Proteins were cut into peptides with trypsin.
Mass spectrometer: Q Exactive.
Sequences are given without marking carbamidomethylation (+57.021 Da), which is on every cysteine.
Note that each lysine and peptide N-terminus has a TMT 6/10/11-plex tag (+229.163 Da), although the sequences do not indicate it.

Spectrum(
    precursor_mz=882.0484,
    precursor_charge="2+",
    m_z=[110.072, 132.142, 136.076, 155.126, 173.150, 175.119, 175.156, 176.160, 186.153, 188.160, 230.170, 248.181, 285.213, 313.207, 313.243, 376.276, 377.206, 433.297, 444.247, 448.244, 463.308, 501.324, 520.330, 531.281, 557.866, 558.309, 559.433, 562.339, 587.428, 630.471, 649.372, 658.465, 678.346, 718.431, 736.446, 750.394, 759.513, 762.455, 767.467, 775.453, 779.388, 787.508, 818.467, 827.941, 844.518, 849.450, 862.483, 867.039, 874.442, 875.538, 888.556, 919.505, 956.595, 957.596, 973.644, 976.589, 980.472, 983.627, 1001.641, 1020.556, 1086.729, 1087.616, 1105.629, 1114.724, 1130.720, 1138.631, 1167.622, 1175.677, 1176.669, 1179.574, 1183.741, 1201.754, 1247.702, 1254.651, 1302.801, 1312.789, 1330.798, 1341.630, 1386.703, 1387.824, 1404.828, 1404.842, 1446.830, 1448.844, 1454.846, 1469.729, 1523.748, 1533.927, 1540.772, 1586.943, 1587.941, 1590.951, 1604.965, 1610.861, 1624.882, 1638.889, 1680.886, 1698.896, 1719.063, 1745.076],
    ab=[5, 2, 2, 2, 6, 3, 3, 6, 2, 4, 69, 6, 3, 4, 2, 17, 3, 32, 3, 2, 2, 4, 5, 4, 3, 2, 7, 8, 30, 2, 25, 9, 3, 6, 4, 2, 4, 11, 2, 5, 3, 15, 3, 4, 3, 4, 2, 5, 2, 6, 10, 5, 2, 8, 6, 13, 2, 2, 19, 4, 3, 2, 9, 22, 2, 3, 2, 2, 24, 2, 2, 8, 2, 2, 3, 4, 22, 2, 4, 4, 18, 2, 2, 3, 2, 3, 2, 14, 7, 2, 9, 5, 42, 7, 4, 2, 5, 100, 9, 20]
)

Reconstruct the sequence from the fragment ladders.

For precursor m/z 882.0484 and charge 2+: neutral mass 1762.082 Da.

y-ion ladder, read starting at the C-terminus, from H2O plus a proton (19.018):
y1 376.276: +357.258 = K(+229.16)
y2 433.297: +57.021 = G
y3 562.339: +129.042 = E
y4 649.372: +87.033 = S
y5 762.455: +113.083 = L/I
y6 875.538: +113.083 = L/I
y7 976.589: +101.051 = T
y8 1105.629: +129.040 = E
y9 1176.669: +71.040 = A
Last y -> MH+ (whole peptide): 586.42 = K(+229.16) with the terminal +229.16

b series | from N-terminus | start H+ (1.007):
b1 587.428: +586.421 = K(+229.16) with the terminal +229.16
b2 658.465: +71.037 = A
b3 787.508: +129.043 = E
b4 888.556: +101.048 = T
b5 1001.641: +113.085 = L/I
b6 1114.724: +113.083 = L/I
b7 1201.754: +87.030 = S
b8 1330.798: +129.044 = E
b9 1387.824: +57.026 = G
How far from the last b ion to MH+ minus water? 357.25 = K(+229.16)

Peptide: KAETLISEGK | calculated mass: 1762.081 Da. Note that the steps do not separate L from I.

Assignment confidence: almost certain
Ions assigned:
intact tag	230.170
y1	376.276
y2	433.297
b5++	501.324
b6++	557.866
a1	559.433
y3	562.339
b1	587.428
a2	630.471
y4	649.372
b2	658.465
a3	759.513
y5	762.455
b3	787.508
y6	875.538
b4	888.556
a5	973.644
y7	976.589
b5-H2O	983.627
b5	1001.641
a6	1086.729
y8-H2O	1087.616
y8	1105.629
b6	1114.724
y9	1176.669
b7-H2O	1183.741
b7	1201.754
a8	1302.801
b8-H2O	1312.789
b8	1330.798
b9	1387.824